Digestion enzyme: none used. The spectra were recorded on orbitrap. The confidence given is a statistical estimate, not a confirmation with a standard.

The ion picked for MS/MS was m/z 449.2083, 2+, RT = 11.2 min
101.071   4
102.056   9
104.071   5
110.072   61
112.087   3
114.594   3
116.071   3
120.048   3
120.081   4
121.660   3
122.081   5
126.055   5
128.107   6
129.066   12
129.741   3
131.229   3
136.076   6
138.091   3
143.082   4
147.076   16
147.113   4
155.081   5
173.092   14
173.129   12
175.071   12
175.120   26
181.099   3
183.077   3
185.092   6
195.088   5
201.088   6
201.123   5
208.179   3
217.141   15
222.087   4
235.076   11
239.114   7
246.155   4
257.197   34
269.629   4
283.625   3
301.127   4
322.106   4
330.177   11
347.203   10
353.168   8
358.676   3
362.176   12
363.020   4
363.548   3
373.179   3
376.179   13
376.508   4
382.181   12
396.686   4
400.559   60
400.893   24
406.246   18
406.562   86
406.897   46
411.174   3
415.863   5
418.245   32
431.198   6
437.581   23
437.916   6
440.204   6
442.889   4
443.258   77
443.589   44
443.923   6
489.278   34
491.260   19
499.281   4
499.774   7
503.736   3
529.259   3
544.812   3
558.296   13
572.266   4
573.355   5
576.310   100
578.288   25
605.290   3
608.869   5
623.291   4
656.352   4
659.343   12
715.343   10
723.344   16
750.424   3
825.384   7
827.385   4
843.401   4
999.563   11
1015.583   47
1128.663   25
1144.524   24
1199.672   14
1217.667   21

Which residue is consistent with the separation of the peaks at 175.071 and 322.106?
Between the peaks lies a gap of 147.035, matching methionine (M) with oxidation, for which the residue mass is 147.035.

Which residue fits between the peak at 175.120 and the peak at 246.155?
It works out to 71.035, which fits alanine (A) (residue mass 71.037).

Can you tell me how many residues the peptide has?
9 residues.

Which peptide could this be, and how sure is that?
1. SSM[Oxidation]SAATAR: confident

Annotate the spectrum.
y1 = 175.12; y2 = 246.16; y3 = 347.20; y4 = 418.25; y5 = 489.28; y6 = 576.31; y7 = 723.34; y7 2+ = 362.18; b2 = 175.07; b3 = 322.11; y3-NH3 = 330.18; y6-H2O = 558.30; y7-CH4SO = 659.34; y7-H2O 2+ = 353.17; y8-H2O 2+ = 396.69; a2 = 147.08; parent-H2O 2+ = 440.20; immonium R-NH3 = 112.09